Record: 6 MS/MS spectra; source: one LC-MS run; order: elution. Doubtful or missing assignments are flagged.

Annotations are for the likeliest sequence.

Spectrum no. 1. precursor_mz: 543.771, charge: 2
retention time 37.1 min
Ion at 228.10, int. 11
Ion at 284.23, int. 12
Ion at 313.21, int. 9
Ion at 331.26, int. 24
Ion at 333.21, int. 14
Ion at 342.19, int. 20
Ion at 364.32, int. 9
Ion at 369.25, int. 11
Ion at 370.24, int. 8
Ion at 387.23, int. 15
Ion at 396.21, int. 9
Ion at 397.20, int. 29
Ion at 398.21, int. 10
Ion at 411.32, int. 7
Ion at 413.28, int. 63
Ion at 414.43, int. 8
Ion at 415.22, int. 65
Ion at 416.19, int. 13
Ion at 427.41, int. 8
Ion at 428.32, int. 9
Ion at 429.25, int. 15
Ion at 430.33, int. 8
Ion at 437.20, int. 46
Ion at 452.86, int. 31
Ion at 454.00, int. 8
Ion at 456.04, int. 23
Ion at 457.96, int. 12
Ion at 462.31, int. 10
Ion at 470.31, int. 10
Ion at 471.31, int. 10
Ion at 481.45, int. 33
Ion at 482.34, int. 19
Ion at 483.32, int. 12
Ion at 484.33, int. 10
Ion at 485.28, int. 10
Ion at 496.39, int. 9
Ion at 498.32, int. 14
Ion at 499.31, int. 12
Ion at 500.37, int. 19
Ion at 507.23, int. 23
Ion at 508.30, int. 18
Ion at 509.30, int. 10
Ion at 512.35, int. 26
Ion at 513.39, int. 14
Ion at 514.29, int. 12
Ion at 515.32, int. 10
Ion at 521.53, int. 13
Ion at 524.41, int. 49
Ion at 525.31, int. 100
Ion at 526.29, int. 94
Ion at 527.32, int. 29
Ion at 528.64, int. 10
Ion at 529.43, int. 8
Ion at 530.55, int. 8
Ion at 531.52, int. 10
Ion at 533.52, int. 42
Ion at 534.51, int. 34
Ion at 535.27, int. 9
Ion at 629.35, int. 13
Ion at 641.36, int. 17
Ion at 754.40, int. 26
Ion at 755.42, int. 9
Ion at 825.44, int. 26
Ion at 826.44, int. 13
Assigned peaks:
512.35 → y4
641.36 → y5 +E
754.40 → y6 +L
825.44 → y7 +A
413.28 → y7++
500.37 → y8++ +C[Propionamide]
333.21 → b3 +SC[Propionamide]A
755.42 → y6 M+1
826.44 → y7 M+1
Best hit: SC[Propionamide]ALEHVTR, probability 90%
Modified residues: propionamide on C2 | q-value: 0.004

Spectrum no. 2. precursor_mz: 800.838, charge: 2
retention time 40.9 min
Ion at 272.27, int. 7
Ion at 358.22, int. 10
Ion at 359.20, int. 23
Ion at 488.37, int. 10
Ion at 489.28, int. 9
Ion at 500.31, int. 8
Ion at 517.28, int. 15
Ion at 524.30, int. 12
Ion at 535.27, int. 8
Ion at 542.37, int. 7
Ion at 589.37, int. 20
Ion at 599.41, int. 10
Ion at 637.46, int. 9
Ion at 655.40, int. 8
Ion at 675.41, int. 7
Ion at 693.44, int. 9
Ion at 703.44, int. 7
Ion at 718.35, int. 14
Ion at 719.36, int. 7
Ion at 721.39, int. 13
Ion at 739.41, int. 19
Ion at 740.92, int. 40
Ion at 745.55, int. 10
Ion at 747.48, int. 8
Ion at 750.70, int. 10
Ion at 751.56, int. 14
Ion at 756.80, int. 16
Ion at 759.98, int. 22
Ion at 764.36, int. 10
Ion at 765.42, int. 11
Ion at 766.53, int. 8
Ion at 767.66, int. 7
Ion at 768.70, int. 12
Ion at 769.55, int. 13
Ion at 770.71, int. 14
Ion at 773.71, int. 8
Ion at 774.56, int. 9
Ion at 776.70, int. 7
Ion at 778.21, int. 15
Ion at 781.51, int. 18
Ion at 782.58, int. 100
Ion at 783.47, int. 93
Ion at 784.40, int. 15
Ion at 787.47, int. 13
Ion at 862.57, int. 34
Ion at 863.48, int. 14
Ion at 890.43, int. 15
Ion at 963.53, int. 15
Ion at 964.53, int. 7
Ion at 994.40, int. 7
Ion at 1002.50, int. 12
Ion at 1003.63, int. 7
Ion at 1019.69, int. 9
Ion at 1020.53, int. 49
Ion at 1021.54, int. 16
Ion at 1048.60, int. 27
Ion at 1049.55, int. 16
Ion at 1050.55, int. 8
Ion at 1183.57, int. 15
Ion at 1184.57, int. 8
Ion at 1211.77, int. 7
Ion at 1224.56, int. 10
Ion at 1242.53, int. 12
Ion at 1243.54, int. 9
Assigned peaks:
272.27 → y2 +PR
359.20 → y3 +S
488.37 → y4 +E
589.37 → y5 +T
718.35 → y6 +E
862.57 → y8 +GS
963.53 → y9 +T
1020.53 → y10 +G
1183.57 → y11 +Y
739.41 → b8
1242.53 → b13
1002.50 → y10-H2O
721.39 → b8-H2O
994.40 → b11-H2O
1224.56 → b13-H2O
719.36 → y6 M+1
863.48 → y8 M+1
964.53 → y9 M+1
1003.63 → y10-H2O M+1
1021.54 → y10 M+1
1184.57 → y11 M+1
1243.54 → b13 M+1
Best hit: [Formyl]-GGSTSYGTGSETESPR, probability 35% or GGSTS[Formyl]YGTGSETESPR, probability 20% or GGS[Formyl]TSYGTGSETESPR, probability 20% or GGST[Formyl]SYGTGSETESPR, probability 5%
Too few site-determining ions to place the modification firmly.

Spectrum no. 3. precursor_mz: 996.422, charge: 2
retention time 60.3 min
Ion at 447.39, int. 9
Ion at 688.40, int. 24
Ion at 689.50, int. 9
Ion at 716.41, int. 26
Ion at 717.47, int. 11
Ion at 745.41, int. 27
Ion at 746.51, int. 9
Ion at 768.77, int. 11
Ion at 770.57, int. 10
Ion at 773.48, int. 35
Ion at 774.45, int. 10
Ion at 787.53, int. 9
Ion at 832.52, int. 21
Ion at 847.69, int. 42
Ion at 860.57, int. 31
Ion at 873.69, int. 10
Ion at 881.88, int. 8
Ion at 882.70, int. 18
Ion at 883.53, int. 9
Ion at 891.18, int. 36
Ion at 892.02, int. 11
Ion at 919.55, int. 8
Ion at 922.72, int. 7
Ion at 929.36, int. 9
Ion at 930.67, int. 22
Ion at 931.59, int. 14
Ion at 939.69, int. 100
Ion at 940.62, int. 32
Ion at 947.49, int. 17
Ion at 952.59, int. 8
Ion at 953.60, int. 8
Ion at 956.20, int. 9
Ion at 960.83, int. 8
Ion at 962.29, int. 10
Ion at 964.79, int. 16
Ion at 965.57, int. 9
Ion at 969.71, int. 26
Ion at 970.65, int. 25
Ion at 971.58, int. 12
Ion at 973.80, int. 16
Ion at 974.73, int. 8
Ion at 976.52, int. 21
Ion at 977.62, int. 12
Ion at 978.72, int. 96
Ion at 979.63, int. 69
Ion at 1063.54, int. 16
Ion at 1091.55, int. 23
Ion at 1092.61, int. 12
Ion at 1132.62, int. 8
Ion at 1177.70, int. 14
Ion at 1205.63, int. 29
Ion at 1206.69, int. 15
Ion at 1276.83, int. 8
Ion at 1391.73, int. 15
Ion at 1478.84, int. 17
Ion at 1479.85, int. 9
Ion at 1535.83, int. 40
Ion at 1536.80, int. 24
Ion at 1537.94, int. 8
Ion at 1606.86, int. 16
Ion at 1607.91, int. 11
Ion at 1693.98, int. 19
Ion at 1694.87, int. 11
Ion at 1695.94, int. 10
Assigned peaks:
447.39 → y4
716.41 → y7 +PGS[Formyl]
773.48 → y8 +G
860.57 → y9 +S
947.49 → y10 +S
1091.55 → y12 +SG
1205.63 → y13 +N
1391.73 → y14 +W
1478.84 → y15 +S
1535.83 → y16 +G
768.77 → y16++
1606.86 → y17 +A
1693.98 → y18 +S
847.69 → y18++
891.18 → y19++ +S
939.69 → y20++ +P
787.53 → b8
1132.62 → b12
1276.83 → b14 +SG
881.88 → y19-H2O++
770.57 → b8-NH3
930.67 → y20-H2O++ or y10-NH3
717.47 → y7 M+1
774.45 → y8 M+1
1092.61 → y12 M+1
1206.69 → y13 M+1
1479.85 → y15 M+1
1536.80 → y16 M+1
1607.91 → y17 M+1
1694.87 → y18 M+1
Best hit: NPSSAGSWNSGSSGPGS[Formyl]TGNR, probability 40% or NPSSAGSWNSGSS[Formyl]GPGSTGNR, probability 25% or NPSSAGSWNSGS[Formyl]SGPGSTGNR, probability 10% or NPSSAGSWNS[Formyl]GSSGPGSTGNR, probability 5%
Too few site-determining ions to place the modification firmly.

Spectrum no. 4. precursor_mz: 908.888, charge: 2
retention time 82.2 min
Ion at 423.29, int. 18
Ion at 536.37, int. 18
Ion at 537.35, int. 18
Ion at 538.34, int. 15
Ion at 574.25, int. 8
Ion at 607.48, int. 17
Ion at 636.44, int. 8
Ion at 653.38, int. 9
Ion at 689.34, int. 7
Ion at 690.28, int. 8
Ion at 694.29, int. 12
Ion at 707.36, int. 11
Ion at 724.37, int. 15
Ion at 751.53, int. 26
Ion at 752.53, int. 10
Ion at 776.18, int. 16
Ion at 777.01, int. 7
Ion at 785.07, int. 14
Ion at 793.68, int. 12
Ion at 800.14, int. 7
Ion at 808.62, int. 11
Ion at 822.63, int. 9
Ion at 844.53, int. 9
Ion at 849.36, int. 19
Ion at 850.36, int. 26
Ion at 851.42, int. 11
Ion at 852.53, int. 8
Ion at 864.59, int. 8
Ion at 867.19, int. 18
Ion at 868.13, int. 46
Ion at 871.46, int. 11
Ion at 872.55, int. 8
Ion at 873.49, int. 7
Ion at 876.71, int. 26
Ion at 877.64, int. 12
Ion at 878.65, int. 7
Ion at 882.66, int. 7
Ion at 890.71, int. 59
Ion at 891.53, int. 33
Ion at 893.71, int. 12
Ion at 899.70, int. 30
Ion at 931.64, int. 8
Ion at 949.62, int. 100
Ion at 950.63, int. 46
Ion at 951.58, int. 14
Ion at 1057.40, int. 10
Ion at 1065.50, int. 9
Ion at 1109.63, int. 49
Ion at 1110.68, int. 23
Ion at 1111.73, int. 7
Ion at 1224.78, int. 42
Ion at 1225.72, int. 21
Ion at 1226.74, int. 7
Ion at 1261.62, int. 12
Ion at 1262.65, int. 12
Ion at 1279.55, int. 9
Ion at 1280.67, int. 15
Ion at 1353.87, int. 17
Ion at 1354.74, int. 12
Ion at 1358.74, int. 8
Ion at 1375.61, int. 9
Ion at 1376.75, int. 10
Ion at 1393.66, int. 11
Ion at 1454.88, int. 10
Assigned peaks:
423.29 → y3 +TFR
536.37 → y4 +L
607.48 → y5 +A
694.29 → y6 +S
751.53 → y7 +G
949.62 → y9 +PT
1109.63 → y10 +C[Carbamidomethyl]
1224.78 → y11 +D
1353.87 → y12 +E
1454.88 → y13 +T
785.07 → y14++ +N
707.36 → b6
867.19 → b7 +C[Carbamidomethyl]
1065.50 → b9 +PT
1280.67 → b12 +GSA
1393.66 → b13 +L
931.64 → y9-H2O
574.25 → b5-H2O
689.34 → b6-H2O
690.28 → b6-NH3
849.36 → b7-H2O
850.36 → b7-NH3
1375.61 → b13-H2O
1376.75 → b13-NH3
899.70 → parent-H2O++
752.53 → y7 M+1
851.42 → b7-NH3 M+1
950.63 → y9 M+1
1110.68 → y10 M+1
1225.72 → y11 M+1
1354.74 → y12 M+1
Best hit: SC[Carbamidomethyl]NTEDC[Carbamidomethyl]PTGSALTFR isolated at M+1, probability 99%
Modified residues: carbamidomethylation on C2 and carbamidomethylation on C7 | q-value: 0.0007

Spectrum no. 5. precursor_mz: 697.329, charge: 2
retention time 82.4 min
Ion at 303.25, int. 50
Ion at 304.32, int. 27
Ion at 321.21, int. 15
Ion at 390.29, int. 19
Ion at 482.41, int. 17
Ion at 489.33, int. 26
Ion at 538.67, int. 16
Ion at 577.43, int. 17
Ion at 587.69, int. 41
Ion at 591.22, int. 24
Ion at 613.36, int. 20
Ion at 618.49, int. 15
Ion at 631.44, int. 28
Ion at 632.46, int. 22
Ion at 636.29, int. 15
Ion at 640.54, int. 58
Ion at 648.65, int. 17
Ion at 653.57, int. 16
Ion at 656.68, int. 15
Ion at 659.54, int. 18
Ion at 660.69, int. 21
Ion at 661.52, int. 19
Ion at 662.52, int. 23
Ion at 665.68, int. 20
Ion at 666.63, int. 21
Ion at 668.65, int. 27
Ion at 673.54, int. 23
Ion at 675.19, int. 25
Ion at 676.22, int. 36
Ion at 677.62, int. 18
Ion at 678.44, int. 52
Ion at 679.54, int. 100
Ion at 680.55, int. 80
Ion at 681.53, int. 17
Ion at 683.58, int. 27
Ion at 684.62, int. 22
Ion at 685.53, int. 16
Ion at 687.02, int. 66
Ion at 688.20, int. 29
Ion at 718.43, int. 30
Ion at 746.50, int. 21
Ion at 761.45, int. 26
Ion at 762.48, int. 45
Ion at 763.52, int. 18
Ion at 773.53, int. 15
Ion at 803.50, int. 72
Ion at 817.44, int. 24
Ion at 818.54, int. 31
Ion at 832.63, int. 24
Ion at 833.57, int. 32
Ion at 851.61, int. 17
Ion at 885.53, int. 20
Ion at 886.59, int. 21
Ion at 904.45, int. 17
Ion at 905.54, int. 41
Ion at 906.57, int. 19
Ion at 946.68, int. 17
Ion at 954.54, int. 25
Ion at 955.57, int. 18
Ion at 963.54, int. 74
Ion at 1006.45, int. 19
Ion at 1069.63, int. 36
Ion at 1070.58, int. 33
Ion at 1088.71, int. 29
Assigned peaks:
321.21 → y2 +C[Propionamide]K
631.44 → y4 +FY
718.43 → y5 +S
817.44 → y6 +V
954.54 → y7 +H
1069.63 → y8 +D
640.54 → y10++ +PI
577.43 → b5
676.22 → b6 +V
303.25 → y2-H2O
613.36 → y4-H2O
746.50 → b7-NH3
955.57 → y7 M+1
Best hit: NPIDHVSFYC[Propionamide]K, probability 75%

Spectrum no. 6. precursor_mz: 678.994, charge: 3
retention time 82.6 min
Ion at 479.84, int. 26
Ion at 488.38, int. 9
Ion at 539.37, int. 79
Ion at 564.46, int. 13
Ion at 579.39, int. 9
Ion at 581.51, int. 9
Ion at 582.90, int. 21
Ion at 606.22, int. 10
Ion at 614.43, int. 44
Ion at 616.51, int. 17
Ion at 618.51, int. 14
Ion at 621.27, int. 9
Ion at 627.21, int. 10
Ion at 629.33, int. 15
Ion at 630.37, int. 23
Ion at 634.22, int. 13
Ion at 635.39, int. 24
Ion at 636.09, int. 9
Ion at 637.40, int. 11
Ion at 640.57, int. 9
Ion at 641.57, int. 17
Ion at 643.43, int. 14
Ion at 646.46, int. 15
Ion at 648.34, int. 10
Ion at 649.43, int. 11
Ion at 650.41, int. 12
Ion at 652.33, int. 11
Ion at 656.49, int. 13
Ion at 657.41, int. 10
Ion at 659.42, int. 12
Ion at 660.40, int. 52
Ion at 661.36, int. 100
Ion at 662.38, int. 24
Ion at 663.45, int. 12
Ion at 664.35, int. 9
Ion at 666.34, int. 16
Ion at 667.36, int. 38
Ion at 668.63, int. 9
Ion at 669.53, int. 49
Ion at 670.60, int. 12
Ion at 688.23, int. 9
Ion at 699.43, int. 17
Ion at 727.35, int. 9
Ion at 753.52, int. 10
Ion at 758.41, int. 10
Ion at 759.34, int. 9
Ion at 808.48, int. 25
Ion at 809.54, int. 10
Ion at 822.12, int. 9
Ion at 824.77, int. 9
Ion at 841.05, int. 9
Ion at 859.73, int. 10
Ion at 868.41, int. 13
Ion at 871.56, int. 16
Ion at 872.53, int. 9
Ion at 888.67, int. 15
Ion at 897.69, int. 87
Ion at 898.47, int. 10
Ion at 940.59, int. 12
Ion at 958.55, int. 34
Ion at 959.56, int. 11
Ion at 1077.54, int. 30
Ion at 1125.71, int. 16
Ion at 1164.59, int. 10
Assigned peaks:
661.36 → y5
808.48 → y6 +F
1077.54 → y9 +PGD
539.37 → y9++
1164.59 → y10 +S
582.90 → y10++
841.05 → y14++
897.69 → y15++ +L
758.41 → b6
871.56 → b7 +I
958.55 → b8 +S
479.84 → b8++
614.43 → b11++ +PGD
940.59 → b8-H2O
662.38 → y5 M+1
809.54 → y6 M+1
872.53 → b7 M+1
959.56 → b8 M+1
Best hit: IQLEHHISPGDFPDC[Propionamide]QK, probability 70%

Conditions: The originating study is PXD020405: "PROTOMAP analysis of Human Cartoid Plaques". Source organism: Homo sapiens. The sample: material: carotid atherosclerotic plaque tissue; clinical group: carotid atherosclerosis; method: SDS-PAGE in-gel tryptic digest, label-free LC-MS/MS; fraction: gel band 8. Digestion was done with trypsin. Frag. method: CID. Expect fragment mass errors of up to 0.5 m/z.